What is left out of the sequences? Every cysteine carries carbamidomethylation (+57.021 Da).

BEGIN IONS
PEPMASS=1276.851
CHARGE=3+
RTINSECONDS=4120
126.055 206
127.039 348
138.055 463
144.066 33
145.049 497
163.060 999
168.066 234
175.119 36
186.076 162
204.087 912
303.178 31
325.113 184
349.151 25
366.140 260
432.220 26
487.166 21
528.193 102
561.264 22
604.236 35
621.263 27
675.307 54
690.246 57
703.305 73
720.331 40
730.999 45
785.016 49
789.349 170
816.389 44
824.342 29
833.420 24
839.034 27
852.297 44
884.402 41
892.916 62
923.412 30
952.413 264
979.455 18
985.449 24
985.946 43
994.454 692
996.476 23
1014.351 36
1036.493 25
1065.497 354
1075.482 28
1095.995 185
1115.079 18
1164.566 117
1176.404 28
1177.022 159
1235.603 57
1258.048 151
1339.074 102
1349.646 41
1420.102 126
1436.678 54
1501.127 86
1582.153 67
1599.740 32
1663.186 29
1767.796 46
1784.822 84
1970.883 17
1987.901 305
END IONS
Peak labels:
y1 +R: 175.119
y2 +Q: 303.178
y3 +E: 432.220
y4 +E: 561.264
y5 +N: 675.307
y6 +N: 789.349
y7 +Y: 952.413
y8 +L: 1065.497
y9 +V: 1164.566
y10 +A: 1235.603
y11 +N: 1349.646
y12 +S: 1436.678
y13 +Y: 1599.740
b3 +ANY: 349.151
b6 +SNA: 621.263
b7 +V: 720.331
b8 +L: 833.420
b9 +Y: 996.476
b6-NH3: 604.236
b7-NH3: 703.305
b8-NH3: 816.389
b9-NH3: 979.455
ox HexNAc fragment: 138.055
ox HexNAc fragment: 144.066
ox HexNAc-2H2O: 168.066
ox HexNAc-H2O: 186.076
ox HexNAc: 204.087
ox HexHexNAc: 366.140
ox Hex2HexNAc: 528.193
Y2 3+: 730.999
Y3 3+: 785.016
Y4 3+: 839.034
Y0 2+: 892.916
Y1 2+: 994.454
Y2 2+: 1095.995
Y3 2+: 1177.022
Y4 2+: 1258.048
Y5 2+: 1339.074
Y0: 1784.822
Y1: 1987.901
Candidate peptides:
1) ANYSNAVLYNNEEQR carrying about 2043 Da of N-glycan of unsettled composition, taking the precursor as the M+1 isotope peak (90%)

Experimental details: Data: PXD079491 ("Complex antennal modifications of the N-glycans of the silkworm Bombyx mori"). The sample was sourced from Bombyx mori. Recorded for this sample: extract: HILIC glycopeptide enrichment, trypsin in-solution digest. Protease for the digest: trypsin. Spectra were recorded on Q Exactive HF using HCD fragmentation.